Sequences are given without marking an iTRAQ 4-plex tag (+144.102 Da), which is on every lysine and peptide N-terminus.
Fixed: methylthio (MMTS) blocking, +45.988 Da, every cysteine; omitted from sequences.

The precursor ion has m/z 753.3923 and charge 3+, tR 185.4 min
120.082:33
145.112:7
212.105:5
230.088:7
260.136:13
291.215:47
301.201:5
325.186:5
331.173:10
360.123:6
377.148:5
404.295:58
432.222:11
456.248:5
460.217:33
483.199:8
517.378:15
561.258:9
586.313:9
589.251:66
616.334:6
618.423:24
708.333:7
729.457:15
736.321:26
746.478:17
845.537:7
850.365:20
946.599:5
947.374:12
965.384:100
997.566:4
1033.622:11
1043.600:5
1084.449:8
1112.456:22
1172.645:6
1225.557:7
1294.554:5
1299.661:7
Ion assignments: y1 = 291.215, y2 = 404.295, y3 = 517.378, y4 = 618.423, y5 = 746.478, y6 = 845.537, y7 = 946.599, y8 = 1033.622, b1 = 260.136, b2 = 331.173, b3 = 460.217, b4 = 589.251, b5 = 736.321, b6 = 850.365, b7 = 965.384, b8 = 1112.456, b9 = 1225.557, y4-NH3++ = 301.201, y5-NH3 = 729.457, b7-H2O = 947.374, b10-H2O = 1294.554, a3 = 432.222, a4 = 561.258, imm F = 120.082
Ranking:
- DAEEFNDFLSTVQTILK | secure, 99%
Mods: only the fixed ones; Formula: C96[13C]6H160N22[15N]2O33; Calculated monoisotopic mass: 2257.1722 Da; Mass error: -7.6 ppm; Matched intensity: 85%; Bonds covered: 16 of 16; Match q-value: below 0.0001; Species: Acidithiobacillus ferrooxidans; Precursor neutral mass: 2257.155 Da; Order not shown by the fragments: none

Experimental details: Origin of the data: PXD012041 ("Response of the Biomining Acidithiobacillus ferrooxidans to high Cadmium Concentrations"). The sample was prepared from Acidithiobacillus ferrooxidans ATCC 53993. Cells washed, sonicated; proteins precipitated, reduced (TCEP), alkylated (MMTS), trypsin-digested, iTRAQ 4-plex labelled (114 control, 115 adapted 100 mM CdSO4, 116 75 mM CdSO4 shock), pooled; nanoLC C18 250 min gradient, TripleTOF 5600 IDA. Recorded for this sample: strain: ATCC 53993; material: cells; itraq mix: control (114), adapted to 100 mM CdSO4 (115), 60 min shock in 75 mM CdSO4 (116). The sample was digested using trypsin. The mass spectrometer was TripleTOF 5600.